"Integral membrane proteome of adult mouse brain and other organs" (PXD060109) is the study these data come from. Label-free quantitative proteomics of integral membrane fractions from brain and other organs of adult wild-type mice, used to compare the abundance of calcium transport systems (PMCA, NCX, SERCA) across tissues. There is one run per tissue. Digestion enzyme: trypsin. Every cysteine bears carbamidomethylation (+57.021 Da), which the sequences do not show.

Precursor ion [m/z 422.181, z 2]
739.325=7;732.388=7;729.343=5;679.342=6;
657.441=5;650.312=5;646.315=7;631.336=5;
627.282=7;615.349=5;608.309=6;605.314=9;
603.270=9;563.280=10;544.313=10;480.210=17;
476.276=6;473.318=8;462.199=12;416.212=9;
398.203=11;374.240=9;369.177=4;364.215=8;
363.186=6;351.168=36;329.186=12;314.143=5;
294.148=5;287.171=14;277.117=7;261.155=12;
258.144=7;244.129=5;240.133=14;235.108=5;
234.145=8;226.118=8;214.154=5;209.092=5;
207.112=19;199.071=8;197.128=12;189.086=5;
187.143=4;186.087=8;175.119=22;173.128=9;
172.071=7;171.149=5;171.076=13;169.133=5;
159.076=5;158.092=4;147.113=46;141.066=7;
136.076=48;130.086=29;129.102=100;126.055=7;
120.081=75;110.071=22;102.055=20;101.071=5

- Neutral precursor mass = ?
  Subtract 1.00728 from the m/z and multiply the result by 2: 842.347 Da.

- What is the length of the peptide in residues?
  Its length is 7 residues.

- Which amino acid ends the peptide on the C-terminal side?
  K = lysine.

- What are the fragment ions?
  147.113 (y1+ +K), 294.148 (y2+ +M(ox)), 351.168 (y3+ +G), 480.210 (y4+ +E), 627.282 (y5+ +F), 314.143 (y5++), 129.102 (y1-H2O+), 130.086 (y1-NH3+), 287.171 (y3-CH4SO+), 416.212 (y4-CH4SO+), 462.199 (y4-H2O+), 563.280 (y5-CH4SO+), 650.312 (y6-CH4SO+), 199.071 (b2-H2O+), 102.055 (a1+), 189.086 (a2+), 120.081 (immonium F)

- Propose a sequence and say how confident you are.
  ESFEGM(ox)K - firm, 99%

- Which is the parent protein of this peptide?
  Transmembrane protein 87A (Tmem87a, Q8BXN9), residues 490 to 496.